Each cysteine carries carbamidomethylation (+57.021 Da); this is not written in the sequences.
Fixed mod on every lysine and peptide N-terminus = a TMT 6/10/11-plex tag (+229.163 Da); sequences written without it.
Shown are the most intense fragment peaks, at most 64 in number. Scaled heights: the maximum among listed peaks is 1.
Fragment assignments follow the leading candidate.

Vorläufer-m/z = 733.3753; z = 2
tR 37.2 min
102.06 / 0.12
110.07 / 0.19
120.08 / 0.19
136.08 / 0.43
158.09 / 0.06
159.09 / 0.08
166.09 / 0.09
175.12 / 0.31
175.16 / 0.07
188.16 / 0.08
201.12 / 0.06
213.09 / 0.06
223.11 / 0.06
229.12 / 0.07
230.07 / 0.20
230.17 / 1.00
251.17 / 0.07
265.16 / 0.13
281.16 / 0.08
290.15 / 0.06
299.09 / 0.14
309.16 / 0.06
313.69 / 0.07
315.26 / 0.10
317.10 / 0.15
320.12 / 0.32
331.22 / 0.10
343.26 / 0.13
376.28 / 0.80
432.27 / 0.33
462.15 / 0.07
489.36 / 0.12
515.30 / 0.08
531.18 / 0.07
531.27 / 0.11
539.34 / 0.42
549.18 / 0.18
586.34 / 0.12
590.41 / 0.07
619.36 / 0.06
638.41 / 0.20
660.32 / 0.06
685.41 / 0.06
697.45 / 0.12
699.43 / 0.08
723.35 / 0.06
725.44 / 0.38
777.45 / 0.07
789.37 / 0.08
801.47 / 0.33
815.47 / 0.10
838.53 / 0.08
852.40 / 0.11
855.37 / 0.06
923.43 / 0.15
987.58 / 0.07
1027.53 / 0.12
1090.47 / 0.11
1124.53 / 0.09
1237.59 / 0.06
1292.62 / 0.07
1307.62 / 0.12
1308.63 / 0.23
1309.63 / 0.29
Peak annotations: {"y1 +K": 376.28, "b2 +WD": 531.27, "b3 +E": 660.32, "b4 +E": 789.37, "b6 +WD": 1090.47, "imm. E": 102.06, "imm. W": 159.09, "cleaved tag": 230.17}
Potential peptides:
#1 WDEEWDK (confidence 90%)
Modified residues: only the fixed ones
Elemental formula: C62[13C]8H98N12[15N]2O20
Calculated monoisotopic mass: 1464.7291 Da
Explained intensity: 23%
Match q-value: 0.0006
Protein: Clathrin interactor 1 (CLINT1, Q14677)
Protein's organism: Homo sapiens
Precursor neutral mass: 1464.736 Da

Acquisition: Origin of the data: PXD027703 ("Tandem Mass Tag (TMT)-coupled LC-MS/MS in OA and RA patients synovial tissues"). The sample analysed here came from Homo sapiens. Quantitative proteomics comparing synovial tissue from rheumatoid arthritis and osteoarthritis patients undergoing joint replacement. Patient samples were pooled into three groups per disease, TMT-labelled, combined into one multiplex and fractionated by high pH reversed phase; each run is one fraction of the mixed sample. Sample details: run type: fraction series; material: synovial tissue; mixed groups: rheumatoid arthritis pools and osteoarthritis pools; extract: high pH reversed-phase peptide fraction. The proteins had been digested by trypsin. Fragmentation: HCD; instrument: Q Exactive.